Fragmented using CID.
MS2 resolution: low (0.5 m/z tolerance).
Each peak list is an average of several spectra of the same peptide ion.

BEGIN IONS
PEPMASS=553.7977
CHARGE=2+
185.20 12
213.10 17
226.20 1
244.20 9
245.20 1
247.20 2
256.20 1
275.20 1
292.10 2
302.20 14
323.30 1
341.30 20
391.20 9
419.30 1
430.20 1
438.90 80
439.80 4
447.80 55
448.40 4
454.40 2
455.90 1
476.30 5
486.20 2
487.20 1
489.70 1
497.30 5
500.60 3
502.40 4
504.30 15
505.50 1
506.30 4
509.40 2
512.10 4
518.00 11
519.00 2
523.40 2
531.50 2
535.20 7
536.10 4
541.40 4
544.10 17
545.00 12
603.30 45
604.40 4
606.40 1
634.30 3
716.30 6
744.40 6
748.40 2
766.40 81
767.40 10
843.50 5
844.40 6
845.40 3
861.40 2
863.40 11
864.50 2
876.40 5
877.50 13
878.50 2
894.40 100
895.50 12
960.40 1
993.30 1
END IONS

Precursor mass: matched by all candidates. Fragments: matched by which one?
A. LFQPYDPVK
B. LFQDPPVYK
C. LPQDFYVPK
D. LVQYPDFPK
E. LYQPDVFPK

D, peptide LVQYPDFPK. Matching b and y ions: 5 for A, 7 for B, 8 for C, 16 for D and 9 for E.

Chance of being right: 99%
Ions assigned:
185.20	a2
213.10	b2
244.20	y2
302.20	y5^2+
341.30	b3
391.20	y3
438.90	y7-H2O^2+
447.80	y7^2+
476.30	a4
497.30	y8^2+
504.30	b4
506.30	y4
603.30	y5
604.40	y5 M+1
716.30	b6
748.40	y6-H2O
766.40	y6
767.40	y6 M+1
863.40	b7
864.50	b7 M+1
876.40	y7-H2O
894.40	y7
895.50	y7 M+1